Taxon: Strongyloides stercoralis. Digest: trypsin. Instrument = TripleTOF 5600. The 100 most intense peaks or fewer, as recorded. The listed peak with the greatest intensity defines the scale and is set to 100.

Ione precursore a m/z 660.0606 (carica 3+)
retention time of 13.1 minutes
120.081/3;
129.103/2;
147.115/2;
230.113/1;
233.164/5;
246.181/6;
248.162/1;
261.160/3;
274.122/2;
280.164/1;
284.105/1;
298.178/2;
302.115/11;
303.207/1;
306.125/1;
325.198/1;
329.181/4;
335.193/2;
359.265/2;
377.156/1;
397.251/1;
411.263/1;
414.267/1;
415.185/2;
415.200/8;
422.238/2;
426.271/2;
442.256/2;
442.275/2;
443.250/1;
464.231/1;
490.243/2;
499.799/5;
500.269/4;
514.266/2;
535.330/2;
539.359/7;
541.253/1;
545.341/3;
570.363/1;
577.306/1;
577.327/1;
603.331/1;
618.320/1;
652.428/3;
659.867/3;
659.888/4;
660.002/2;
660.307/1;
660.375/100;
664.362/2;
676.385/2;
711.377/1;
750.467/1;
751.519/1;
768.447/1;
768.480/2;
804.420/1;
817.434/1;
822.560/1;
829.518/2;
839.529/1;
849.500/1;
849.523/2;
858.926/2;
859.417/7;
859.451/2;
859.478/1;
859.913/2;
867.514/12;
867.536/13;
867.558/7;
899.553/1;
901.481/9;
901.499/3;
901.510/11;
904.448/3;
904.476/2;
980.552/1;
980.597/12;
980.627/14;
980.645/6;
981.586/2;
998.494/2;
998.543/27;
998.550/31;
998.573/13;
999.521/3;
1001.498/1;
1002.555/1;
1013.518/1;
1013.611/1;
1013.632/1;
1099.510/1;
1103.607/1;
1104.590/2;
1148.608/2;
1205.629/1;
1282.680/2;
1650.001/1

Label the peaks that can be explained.
129.103 y1-18, 147.115 y1, 230.113 b3, 248.162 y2, 280.164 y5-18^2, 298.178 PTV internal, 329.181 b4, 335.193 y3, 411.263 PTVI internal, 422.238 PPQV internal, 426.271 KPTV internal, 442.256 y8-18^2, 442.275 b5, 464.231 y4, 570.363 b6, 577.327 y5, 676.385 y6, 750.467 b8-18, 768.447 b8, 849.523 b9-18, 867.536 b9, 901.499 y8, 980.552 y9-18, 980.627 b10, 998.550 y9, 1650.001 y15

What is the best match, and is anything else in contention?
GTAVIKPTVIPPQVIESTK
Reliability: almost certain, 99%
Close rivals: none

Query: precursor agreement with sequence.
A theoretical m/z of 660.0576 puts the error at +4.5 ppm.

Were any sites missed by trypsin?
No.

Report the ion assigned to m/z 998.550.
m/z 998.550 is assigned as y9, that is, the last 9 residues (PPQVIESTK), charge 1+.

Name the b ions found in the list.
b3, b4, b5, b6, b8, b9 and b10.